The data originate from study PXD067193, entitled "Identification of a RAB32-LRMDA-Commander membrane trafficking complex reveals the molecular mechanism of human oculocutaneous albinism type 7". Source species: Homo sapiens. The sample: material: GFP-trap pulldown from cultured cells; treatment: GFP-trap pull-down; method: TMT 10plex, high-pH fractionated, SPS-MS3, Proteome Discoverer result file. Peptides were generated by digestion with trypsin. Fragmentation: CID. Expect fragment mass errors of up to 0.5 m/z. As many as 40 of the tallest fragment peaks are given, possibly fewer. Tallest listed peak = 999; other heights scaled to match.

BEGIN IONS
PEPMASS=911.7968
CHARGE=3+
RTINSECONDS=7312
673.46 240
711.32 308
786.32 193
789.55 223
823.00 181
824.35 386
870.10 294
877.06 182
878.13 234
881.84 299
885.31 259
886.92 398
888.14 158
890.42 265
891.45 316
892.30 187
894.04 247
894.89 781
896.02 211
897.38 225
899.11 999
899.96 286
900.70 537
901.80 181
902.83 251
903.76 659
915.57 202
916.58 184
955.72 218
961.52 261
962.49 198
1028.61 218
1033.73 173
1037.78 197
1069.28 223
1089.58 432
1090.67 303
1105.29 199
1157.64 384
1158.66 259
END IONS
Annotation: 711.32 (y6); 824.35 (y7 +L); 961.52 (y8 +H); 1089.58 (y10 +GA); 673.46 (b4); 915.57 (b6 +LE); 1028.61 (b7 +L); 1157.64 (b8 +E); 823.00 (b12++); 886.92 (b14++ +GA); 955.72 (b15++ +H); 1069.28 (b17++ +LN); 878.13 (b14-H2O++); 962.49 (y8 isotope); 1090.67 (y10 isotope); 1158.66 (b8 isotope)
Top hit: [TMT6plex]-SQLDLELEIENMGAHLNAYTSR (confidence 90%)
Chemical formula: C114[13C]4H190N31[15N]O40S
Precursor error: +1.6 ppm
Matched intensity: 37%
Bonds covered: 9 of 21
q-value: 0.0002
Protein: Mitochondrial-processing peptidase subunit beta (PMPCB, O75439)
Location: 115-136
Taxon: Homo sapiens
Observed mass: 2732.369 Da